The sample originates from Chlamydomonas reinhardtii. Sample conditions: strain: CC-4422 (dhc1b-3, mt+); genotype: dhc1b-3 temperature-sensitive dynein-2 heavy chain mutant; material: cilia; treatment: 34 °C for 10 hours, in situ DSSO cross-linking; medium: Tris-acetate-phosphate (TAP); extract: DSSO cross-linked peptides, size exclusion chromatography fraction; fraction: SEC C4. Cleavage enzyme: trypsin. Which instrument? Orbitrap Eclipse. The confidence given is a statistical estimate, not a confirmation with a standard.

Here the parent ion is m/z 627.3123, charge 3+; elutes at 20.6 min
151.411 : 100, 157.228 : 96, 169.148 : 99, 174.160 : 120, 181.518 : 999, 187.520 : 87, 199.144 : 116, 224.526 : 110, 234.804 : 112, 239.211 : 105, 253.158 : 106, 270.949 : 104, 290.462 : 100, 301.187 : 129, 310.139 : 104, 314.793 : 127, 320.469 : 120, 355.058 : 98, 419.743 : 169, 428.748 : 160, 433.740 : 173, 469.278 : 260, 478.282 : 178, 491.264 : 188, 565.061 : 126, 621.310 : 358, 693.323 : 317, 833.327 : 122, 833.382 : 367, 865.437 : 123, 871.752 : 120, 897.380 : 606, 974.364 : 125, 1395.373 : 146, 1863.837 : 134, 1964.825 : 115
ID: EGGKKGVDIVGM[Oxidation]SDMGGVK
Match confidence: tentative, 60%
Identified fragments:
433.740 b9-18^2+
491.264 y5
621.310 precursor-18^3+
693.323 y7
833.382 y9-64
897.380 y9